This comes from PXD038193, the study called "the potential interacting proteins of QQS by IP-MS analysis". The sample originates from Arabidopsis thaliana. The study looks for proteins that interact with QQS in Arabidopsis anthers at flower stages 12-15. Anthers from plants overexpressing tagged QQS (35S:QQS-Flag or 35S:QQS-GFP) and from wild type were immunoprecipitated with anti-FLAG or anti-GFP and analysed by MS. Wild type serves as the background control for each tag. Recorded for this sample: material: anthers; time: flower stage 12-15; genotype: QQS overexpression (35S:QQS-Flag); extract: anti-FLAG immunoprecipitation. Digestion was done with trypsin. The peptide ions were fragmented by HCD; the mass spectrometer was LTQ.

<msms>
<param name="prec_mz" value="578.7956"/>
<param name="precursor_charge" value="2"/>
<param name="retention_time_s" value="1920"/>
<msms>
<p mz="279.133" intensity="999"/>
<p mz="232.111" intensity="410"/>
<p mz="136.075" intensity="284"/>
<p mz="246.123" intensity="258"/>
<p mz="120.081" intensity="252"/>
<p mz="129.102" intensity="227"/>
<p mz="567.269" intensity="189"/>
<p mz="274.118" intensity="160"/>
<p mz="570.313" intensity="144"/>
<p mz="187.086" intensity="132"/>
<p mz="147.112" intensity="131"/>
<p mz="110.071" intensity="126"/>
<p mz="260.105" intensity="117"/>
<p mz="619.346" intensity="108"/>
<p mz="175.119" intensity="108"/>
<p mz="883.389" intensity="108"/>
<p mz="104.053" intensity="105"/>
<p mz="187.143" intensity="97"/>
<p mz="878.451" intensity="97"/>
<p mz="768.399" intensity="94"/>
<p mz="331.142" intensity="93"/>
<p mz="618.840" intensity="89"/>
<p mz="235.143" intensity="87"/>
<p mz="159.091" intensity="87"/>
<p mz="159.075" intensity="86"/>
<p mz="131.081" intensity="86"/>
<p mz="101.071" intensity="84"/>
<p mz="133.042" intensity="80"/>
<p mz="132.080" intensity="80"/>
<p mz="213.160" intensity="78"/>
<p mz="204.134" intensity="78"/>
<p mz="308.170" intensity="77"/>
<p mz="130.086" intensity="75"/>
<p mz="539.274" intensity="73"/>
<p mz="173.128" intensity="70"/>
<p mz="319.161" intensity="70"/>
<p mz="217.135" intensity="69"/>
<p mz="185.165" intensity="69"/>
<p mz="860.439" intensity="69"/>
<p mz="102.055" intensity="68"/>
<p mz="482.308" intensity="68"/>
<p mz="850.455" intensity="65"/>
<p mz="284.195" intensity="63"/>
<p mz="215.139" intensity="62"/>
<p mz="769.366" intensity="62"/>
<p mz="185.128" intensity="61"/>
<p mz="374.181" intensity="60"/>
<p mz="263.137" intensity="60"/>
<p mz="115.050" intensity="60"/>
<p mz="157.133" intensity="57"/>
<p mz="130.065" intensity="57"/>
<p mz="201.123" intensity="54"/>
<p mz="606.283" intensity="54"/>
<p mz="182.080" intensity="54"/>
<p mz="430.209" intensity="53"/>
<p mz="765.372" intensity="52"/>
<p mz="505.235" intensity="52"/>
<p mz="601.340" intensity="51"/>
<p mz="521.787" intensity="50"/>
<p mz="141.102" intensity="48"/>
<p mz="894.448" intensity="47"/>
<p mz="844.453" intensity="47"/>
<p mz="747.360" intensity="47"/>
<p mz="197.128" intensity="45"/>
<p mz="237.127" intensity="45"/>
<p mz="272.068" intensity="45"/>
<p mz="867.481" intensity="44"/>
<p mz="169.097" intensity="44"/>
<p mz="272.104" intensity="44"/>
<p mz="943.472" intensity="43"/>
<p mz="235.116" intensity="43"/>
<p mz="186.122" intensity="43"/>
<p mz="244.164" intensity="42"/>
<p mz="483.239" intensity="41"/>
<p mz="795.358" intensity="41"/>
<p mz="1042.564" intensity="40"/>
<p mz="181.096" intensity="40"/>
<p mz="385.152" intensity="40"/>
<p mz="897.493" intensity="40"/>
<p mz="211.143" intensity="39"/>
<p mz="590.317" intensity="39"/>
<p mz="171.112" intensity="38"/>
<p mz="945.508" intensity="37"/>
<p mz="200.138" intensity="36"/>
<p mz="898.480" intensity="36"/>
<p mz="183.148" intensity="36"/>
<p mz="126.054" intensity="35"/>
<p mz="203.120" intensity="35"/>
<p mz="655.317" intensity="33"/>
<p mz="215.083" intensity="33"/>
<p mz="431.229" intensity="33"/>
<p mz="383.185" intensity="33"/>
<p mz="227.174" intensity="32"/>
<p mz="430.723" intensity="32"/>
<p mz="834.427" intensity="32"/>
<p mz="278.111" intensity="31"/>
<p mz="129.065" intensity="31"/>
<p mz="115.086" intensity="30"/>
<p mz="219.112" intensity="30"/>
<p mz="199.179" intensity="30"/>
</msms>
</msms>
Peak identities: 110.071 immonium H, 133.042 a1, 136.075 immonium Y, 182.080 y1, 232.111 a2, 260.105 b2, 279.133 y2, 308.170 int(AVH), 331.142 b3, 374.181 b7-H2O 2+, 383.185 b7 2+, 430.209 b4, 430.723 b8-H2O 2+, 431.229 b8-H2O 2+ isotope, 539.274 a5, 567.269 b5, 590.317 y5, 747.360 b7-H2O, 765.372 b7, 850.455 a8, 860.439 b8-H2O, 878.451 b8
Plausible peptides: {"C[Carbamidomethyl]VAVHPTLPY": 0.99}
Mass error: +1.7 ppm; Intensity explained: 37%; Observed mass: 1155.577 Da; Termini: one end was not made by the enzyme